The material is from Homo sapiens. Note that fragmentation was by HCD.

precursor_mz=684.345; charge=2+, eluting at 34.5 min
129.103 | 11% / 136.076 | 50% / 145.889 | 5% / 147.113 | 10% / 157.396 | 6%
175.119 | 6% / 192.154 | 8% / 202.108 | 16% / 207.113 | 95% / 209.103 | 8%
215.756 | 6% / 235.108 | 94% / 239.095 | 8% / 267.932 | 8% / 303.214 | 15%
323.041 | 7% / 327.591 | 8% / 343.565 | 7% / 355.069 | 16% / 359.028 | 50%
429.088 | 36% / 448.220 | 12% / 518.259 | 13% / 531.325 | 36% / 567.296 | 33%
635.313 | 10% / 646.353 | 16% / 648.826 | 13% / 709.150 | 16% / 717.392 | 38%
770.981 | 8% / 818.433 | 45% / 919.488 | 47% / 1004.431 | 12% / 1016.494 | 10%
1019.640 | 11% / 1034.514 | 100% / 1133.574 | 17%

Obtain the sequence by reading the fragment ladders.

Precursor m/z 684.345, charge 2+, neutral mass 1366.675 Da.

y ladder (C-terminus first), start = water + proton (19.018):
y1 147.113: +128.095 = K
y2 303.214: +156.101 = R
y4 531.325: +228.111 = a mass that would fit D + L/I, or E + V, or M + P
y5 646.353: +115.028 = D
y6 717.392: +71.039 = A
y7 818.433: +101.041 = T
y8 919.488: +101.055 = T
y9 1034.514: +115.026 = D
y10 1133.574: +99.060 = V
From the final y ion to the full peptide (MH+): 234.11 = a mass that would fit A + Y, or F + S, or H + P

What the steps support is <234.11>VDTTAD<228.111>RK; they leave the rest open.

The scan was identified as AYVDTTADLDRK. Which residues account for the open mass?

The gap of 234.11 is AY, calculated 234.100.
The gap of 228.111 is LD, calculated 228.111.
Calculated mass 1366.673 Da; observed 1366.675 Da.

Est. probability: 99%
Marked peaks: 129.103 [y_1-18] | 136.076 [Y immonium] | 147.113 [y_1] | 207.113 [a_2] | 235.108 [b_2] | 303.214 [y_2] | 531.325 [y_4] | 567.296 [y_10(2+)] | 646.353 [y_5] | 648.826 [y_11(2+)] | 717.392 [y_6] | 818.433 [y_7] | 919.488 [y_8] | 1016.494 [y_9-18] | 1034.514 [y_9] | 1133.574 [y_10]